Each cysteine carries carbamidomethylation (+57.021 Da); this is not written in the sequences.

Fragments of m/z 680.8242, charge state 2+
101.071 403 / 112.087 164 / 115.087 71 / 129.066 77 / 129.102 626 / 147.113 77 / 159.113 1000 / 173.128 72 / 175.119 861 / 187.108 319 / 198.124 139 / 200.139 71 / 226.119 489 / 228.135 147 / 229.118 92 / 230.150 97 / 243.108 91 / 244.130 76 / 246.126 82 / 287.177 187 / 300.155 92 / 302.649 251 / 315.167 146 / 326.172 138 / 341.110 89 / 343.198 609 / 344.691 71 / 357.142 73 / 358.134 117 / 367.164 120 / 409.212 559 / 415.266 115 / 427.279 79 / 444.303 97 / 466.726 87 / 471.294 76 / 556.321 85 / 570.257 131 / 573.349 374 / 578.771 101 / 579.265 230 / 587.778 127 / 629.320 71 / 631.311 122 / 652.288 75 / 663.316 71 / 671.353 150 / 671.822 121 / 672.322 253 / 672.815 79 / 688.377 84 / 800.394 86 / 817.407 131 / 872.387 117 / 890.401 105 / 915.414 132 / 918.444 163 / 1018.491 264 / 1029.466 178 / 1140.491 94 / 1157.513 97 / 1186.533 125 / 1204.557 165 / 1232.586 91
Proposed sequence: SVQNDEDELRR
Confidence: 0.99
Mods: none | Molecular formula: C53H89N19O23 | Theoretical neutral mass: 1359.6379 Da | Precursor mass error: -3.0 ppm | Source protein: Methionine--tRNA ligase, cytoplasmic (EmuJ_000972000, A0A068YB62) | Protein's organism: Echinococcus multilocularis | Precursor neutral mass: 1359.634 Da
Fragment annotation: 101.071 is Imm-Q, 112.087 is Imm-R-17, 159.113 is a2, 175.119 is y1, 187.108 is b2, 200.139 is internal VQ-28, 228.135 is internal VQ, 243.108 is internal QN, 315.167 is b3, 344.691 is y5^2, 358.134 is internal QND, 409.212 is y6^2, 427.279 is y3-17, 444.303 is y3, 466.726 is y7^2, 556.321 is y4-17, 573.349 is y4, 578.771 is y9-18^2, 579.265 is y9-17^2, 587.778 is y9^2, 671.353 is y5-17, 671.822 is p-18^2, 688.377 is y5, 800.394 is y6-17, 915.414 is y7-17, 1029.466 is y8-17, 1157.513 is y9-17, 1186.533 is b10

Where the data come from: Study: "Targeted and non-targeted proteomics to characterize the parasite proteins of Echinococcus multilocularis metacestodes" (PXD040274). Derived from Echinococcus multilocularis. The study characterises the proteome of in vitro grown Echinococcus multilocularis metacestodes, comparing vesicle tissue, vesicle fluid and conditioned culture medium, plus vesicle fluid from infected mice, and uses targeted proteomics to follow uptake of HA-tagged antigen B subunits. Sample conditions: material: metacestode vesicle tissue; method: nanoLC C18, Q Exactive, data-dependent label-free. enzyme=trypsin. How were the ions fragmented? By HCD.